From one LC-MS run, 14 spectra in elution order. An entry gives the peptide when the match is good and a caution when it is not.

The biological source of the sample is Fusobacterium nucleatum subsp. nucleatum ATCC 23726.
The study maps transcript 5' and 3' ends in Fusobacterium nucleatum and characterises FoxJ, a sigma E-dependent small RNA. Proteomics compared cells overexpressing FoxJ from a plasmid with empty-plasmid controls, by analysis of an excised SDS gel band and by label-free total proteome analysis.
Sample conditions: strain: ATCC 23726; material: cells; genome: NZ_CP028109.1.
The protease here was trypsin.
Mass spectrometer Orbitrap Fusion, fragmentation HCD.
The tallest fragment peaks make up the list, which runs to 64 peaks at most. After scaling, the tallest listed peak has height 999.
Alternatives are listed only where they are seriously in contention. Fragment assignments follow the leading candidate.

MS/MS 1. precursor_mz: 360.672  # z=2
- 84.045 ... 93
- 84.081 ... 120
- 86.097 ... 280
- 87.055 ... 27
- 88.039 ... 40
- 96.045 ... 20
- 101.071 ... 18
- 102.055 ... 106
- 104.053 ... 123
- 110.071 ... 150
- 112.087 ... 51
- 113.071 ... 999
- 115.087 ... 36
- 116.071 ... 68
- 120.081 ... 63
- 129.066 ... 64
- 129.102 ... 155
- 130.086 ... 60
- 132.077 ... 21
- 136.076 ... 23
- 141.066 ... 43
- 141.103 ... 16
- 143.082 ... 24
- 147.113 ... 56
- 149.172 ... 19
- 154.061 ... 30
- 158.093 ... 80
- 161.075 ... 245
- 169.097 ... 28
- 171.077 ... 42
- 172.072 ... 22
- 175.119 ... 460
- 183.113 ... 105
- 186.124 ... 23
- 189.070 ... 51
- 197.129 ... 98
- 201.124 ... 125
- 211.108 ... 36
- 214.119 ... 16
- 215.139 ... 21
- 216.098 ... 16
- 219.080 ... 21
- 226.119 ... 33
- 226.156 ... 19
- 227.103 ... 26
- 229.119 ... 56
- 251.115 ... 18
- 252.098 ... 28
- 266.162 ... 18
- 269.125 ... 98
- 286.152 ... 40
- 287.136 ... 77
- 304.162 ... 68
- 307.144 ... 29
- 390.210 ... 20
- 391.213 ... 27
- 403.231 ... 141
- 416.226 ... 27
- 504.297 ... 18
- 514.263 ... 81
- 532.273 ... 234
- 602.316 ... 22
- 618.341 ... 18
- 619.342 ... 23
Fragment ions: none
ID: unassigned

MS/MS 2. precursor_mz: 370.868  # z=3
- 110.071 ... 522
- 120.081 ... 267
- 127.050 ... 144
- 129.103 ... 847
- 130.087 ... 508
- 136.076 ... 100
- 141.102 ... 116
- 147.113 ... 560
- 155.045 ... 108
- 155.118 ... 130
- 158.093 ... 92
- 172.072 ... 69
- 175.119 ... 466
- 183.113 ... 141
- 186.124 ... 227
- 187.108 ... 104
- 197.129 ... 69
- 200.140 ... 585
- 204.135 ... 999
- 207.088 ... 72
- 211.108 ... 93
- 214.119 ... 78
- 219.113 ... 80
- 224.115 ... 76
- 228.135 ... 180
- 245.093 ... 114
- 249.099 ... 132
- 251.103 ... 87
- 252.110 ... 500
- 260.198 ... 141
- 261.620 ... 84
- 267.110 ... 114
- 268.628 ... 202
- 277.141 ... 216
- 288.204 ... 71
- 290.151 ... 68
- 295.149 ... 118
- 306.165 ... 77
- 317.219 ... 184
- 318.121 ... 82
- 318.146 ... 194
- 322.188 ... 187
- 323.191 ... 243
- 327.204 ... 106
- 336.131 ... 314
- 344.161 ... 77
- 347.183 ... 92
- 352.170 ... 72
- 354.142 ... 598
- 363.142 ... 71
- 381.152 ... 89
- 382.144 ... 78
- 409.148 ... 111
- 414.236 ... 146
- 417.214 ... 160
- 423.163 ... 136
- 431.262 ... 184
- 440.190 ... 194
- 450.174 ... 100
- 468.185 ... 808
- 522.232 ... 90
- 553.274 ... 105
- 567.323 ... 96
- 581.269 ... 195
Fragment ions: none
ID: none found

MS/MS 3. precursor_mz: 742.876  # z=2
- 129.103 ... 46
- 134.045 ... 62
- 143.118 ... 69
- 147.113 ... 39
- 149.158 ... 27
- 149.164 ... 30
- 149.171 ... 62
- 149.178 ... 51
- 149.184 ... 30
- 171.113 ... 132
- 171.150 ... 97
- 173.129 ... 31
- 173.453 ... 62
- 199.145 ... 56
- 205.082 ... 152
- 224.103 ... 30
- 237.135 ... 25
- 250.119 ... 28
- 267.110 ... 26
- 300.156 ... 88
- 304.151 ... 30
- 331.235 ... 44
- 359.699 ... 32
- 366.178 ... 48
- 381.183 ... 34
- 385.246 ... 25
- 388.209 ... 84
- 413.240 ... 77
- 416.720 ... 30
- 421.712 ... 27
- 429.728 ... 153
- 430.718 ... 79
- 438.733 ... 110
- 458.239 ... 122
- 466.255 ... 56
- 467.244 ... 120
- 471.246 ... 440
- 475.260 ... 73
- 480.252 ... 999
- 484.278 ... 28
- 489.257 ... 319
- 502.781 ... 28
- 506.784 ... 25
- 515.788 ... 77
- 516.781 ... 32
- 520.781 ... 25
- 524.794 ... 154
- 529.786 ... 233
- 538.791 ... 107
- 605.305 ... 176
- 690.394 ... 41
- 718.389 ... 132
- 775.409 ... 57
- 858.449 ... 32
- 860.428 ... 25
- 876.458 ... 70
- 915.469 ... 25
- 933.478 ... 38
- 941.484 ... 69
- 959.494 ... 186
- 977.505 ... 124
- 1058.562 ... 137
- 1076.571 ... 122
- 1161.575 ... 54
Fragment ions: none
ID: unassigned

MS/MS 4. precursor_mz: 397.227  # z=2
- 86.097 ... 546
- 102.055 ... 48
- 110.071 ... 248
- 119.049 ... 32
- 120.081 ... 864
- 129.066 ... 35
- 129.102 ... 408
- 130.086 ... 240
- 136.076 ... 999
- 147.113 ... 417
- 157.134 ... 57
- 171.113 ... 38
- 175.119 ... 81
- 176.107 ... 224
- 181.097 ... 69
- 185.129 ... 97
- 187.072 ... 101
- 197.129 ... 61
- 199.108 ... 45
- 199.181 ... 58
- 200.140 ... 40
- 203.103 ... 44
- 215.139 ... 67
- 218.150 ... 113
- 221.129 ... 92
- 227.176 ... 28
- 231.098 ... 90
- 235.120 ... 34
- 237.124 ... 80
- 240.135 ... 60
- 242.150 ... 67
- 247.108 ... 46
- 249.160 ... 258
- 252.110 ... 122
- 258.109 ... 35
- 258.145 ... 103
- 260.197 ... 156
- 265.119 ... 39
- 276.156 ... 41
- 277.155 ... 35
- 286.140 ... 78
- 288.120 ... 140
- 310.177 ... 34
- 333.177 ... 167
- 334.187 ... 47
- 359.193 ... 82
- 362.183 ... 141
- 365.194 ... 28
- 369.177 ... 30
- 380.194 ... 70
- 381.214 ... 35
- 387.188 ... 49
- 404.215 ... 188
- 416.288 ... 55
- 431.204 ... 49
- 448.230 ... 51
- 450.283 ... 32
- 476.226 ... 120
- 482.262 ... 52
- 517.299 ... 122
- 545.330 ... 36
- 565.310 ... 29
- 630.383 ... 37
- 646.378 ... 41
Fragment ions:
mz,ion
147.113,y1
276.156,y2
333.177,y3
404.215,y4
517.299,y5
630.383,y6
277.155,b2
129.102,y1-H2O
130.086,y1-NH3
258.145,y2-H2O
387.188,y4-NH3
249.160,a2
129.066,internal AG
157.134,internal LA-CO
185.129,internal LA
187.072,internal GE
199.181,internal LL-CO
227.176,internal LL
242.150,internal LAG
258.109,internal AGE
86.097,imm(L/I)
102.055,imm(E)
136.076,imm(Y)
ID: YLLAGEK
Est. probability: 0.95

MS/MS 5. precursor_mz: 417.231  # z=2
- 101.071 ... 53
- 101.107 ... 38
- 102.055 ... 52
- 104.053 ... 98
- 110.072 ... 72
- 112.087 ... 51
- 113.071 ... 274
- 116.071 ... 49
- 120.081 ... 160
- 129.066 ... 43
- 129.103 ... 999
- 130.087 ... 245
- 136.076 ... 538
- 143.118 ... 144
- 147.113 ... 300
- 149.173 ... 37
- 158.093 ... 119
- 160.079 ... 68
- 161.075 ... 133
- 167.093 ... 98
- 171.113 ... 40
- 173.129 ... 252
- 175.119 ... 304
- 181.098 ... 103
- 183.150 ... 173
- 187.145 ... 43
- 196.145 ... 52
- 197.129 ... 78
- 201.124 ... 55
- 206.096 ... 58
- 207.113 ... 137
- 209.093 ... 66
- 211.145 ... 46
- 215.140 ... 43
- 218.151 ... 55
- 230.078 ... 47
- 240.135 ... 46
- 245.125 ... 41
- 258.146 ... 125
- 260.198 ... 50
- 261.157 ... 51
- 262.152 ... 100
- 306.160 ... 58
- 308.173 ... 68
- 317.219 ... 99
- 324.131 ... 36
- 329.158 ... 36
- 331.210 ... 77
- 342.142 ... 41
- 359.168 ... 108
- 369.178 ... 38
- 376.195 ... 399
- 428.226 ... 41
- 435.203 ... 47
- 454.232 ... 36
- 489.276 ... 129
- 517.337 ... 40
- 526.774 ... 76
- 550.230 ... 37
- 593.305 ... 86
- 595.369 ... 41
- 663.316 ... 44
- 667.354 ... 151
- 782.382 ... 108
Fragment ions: none
ID: not identified

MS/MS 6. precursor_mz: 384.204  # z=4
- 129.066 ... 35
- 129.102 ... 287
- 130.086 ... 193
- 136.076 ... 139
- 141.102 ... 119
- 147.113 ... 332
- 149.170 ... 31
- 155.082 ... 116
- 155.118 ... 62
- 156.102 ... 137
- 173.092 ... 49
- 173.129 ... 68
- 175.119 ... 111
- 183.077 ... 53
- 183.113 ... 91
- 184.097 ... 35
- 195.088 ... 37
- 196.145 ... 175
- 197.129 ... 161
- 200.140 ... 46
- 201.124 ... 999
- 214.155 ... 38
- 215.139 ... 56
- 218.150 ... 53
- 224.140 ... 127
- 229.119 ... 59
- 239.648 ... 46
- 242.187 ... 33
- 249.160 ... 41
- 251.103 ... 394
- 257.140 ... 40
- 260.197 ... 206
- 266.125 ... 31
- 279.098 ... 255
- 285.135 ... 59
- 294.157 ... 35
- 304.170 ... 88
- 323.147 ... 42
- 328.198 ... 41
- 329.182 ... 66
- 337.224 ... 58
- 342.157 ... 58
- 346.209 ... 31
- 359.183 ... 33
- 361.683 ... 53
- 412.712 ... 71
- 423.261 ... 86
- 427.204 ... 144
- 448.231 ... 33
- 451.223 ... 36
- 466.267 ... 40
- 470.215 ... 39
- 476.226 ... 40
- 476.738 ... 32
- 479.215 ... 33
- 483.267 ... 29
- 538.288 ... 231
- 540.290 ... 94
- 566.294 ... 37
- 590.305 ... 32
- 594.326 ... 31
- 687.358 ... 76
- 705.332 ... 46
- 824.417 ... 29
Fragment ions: none
ID: unknown

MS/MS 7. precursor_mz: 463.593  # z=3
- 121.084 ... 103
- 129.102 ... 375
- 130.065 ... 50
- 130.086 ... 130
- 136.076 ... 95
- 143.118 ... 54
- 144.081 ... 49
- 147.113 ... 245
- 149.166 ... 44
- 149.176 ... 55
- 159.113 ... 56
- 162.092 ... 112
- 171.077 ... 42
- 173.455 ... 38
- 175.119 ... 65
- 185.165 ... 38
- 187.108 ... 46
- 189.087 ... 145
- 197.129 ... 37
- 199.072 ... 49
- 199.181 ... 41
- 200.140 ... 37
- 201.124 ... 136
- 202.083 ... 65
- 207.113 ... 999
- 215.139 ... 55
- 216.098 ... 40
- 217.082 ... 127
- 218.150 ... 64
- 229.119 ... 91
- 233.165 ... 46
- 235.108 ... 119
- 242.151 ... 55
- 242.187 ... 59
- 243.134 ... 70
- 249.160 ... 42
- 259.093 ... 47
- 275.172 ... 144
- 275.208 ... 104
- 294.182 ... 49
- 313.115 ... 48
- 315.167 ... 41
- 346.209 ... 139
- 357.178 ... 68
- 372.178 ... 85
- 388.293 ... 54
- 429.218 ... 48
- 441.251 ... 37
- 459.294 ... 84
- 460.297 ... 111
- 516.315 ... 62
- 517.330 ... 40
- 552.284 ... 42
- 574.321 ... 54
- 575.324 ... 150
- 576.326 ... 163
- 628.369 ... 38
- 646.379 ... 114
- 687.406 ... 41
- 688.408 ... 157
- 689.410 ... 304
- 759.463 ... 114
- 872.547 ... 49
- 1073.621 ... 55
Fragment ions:
mz,ion
147.113,y1
275.208,y2
388.293,y3
646.379,y5
759.463,y6
872.547,y7
1073.621,y9
187.108,b2
129.102,y1-H2O
130.086,y1-NH3
628.369,y5-H2O
159.113,a2
ID: VSESNLLEELKK
Est. probability: 0.75
Alternative assignments: VSENSLLEELKK (0.25)
More than one sequence is compatible with the scan.

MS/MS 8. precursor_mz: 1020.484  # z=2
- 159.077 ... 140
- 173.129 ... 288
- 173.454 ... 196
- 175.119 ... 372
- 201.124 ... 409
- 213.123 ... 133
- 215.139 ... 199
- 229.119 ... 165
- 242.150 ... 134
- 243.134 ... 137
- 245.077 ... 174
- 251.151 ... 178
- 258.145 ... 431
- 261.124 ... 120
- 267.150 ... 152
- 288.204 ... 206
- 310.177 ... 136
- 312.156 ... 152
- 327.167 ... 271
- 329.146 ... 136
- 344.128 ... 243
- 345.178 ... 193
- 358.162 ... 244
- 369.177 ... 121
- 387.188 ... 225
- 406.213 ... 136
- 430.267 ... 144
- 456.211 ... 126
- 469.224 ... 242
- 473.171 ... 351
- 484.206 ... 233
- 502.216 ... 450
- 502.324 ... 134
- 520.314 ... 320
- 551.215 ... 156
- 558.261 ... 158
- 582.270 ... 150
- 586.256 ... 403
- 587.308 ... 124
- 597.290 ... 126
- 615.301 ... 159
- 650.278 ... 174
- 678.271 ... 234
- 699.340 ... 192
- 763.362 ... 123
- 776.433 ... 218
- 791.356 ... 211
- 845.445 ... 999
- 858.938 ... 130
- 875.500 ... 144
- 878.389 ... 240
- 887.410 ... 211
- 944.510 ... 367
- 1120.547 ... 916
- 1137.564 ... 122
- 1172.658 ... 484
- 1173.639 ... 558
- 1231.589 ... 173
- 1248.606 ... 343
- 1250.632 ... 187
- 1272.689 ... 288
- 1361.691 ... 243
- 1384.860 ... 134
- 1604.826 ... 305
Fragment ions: none
ID: not identified

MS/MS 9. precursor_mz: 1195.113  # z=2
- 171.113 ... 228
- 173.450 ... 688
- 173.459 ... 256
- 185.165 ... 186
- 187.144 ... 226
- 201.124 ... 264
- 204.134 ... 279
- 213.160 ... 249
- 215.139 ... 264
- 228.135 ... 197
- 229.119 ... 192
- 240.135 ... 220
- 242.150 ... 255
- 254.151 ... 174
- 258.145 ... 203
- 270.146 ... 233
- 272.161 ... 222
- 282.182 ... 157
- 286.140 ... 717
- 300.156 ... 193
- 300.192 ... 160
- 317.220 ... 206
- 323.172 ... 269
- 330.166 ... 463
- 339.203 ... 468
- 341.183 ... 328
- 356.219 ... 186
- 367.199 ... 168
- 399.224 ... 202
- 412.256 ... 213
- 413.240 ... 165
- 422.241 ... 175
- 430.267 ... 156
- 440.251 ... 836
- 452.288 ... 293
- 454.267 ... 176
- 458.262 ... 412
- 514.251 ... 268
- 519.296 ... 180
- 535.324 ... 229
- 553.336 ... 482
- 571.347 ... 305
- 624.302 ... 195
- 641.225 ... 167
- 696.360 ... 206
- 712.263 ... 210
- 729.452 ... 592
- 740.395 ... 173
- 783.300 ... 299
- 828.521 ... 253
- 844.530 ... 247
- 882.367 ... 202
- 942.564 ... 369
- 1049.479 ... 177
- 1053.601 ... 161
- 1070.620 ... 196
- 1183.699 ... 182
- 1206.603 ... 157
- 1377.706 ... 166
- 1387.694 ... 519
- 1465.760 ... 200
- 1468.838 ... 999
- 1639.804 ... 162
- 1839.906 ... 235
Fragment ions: none
ID: unassigned

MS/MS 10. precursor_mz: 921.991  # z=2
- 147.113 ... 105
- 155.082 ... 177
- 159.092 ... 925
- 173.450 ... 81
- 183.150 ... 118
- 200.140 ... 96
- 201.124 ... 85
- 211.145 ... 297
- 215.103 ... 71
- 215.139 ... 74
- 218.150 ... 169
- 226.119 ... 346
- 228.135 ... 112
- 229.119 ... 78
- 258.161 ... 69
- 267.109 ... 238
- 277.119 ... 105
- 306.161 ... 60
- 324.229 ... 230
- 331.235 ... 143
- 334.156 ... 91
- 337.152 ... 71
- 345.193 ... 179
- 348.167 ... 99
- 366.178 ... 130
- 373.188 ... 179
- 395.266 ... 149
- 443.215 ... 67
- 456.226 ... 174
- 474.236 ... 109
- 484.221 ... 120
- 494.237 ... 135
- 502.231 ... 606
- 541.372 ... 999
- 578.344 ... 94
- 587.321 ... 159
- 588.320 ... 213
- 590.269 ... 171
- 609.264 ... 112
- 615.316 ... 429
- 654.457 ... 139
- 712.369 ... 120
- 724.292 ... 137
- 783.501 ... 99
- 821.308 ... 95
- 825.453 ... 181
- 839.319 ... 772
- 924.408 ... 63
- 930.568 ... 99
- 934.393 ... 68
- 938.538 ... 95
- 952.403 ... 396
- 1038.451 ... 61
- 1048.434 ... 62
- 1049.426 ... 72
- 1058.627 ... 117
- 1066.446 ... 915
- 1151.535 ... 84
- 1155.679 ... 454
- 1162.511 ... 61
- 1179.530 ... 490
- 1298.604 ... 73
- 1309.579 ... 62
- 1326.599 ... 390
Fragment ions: none
ID: unidentified

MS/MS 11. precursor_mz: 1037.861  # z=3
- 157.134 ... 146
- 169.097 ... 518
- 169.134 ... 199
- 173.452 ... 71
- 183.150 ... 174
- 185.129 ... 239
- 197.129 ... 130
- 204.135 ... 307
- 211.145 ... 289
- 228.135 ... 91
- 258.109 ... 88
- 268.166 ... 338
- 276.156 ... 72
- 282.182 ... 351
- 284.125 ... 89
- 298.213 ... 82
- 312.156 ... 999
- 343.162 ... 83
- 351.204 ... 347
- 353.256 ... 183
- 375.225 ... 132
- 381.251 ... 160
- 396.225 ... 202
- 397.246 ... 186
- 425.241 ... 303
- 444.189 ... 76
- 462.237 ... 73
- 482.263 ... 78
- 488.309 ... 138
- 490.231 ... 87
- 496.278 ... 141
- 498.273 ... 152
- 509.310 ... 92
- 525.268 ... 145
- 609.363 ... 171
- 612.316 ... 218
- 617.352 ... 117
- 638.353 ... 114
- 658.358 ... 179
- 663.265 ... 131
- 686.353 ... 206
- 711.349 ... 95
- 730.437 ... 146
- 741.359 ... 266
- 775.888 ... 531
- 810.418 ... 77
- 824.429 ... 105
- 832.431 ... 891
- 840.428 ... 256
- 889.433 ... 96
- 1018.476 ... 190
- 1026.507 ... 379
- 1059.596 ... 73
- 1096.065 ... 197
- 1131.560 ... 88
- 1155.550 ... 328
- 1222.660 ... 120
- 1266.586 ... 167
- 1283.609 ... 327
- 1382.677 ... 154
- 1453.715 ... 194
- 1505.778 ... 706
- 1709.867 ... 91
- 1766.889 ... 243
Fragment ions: none
ID: no peptide assigned

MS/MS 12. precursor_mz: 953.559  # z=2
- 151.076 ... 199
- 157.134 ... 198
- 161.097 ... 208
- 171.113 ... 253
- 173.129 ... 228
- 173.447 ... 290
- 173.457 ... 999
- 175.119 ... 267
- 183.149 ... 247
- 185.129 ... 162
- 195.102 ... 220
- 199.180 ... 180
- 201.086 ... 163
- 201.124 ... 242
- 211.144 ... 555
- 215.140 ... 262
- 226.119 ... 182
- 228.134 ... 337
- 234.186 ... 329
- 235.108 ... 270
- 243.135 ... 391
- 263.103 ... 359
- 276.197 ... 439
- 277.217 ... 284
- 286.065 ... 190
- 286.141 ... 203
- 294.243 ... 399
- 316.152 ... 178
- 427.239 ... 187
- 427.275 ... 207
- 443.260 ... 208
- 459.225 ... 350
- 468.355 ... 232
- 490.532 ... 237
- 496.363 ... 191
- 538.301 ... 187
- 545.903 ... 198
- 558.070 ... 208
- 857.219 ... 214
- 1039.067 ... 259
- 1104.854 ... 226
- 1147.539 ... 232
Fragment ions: none
ID: unknown

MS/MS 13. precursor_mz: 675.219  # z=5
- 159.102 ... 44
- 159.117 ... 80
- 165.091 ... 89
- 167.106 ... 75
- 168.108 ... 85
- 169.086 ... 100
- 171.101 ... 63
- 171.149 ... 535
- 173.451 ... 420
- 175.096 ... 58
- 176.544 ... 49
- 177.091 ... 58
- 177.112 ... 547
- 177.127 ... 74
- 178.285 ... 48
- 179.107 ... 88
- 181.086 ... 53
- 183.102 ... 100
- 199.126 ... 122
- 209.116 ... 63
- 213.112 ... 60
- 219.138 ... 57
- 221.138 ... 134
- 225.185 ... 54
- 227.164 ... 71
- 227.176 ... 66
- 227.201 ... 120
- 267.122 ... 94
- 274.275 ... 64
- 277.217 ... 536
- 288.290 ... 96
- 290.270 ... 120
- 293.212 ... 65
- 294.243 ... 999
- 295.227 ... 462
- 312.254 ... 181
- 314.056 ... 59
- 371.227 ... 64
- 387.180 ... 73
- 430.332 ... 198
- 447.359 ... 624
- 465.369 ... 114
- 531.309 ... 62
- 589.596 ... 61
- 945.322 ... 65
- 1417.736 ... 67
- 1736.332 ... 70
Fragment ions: none
ID: none found

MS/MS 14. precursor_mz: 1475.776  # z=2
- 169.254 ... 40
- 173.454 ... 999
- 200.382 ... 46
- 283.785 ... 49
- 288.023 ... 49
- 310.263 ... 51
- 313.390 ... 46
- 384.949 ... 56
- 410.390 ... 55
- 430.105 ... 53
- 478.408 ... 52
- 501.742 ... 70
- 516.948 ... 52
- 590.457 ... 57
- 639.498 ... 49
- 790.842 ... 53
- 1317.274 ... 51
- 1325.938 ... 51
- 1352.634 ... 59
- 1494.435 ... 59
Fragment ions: none
ID: unidentified